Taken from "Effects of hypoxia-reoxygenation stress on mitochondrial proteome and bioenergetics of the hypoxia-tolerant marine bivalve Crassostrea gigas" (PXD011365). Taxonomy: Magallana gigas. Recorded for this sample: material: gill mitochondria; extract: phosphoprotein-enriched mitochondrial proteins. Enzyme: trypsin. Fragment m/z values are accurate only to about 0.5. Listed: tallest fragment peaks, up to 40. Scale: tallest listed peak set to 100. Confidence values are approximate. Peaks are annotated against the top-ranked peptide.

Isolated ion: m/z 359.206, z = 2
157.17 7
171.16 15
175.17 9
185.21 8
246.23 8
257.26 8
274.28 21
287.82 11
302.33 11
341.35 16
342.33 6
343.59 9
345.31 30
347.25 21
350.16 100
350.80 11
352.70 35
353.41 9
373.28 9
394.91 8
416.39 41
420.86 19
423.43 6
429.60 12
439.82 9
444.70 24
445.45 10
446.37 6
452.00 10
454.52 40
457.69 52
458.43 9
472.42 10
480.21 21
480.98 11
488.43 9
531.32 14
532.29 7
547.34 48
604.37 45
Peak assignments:
- y1-H2O, 157.17
- b2, 171.16
- y1, 175.17
- y2, 246.23
- a3, 274.28
- b3, 302.33
- y3, 345.31
- p-H2O 2+, 350.16
- b4, 373.28
- y4, 416.39
- b5, 472.42
- y5, 547.34
- y6, 604.37
Likeliest peptide: IGMAVAR - very strong, 99%
PTMs: none
Elemental formula: C30H56N10O8S
Share of listed intensity explained: 47%
Bond coverage: 6 of 6
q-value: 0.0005
Measured neutral mass: 716.397 Da
Order taken from the database: none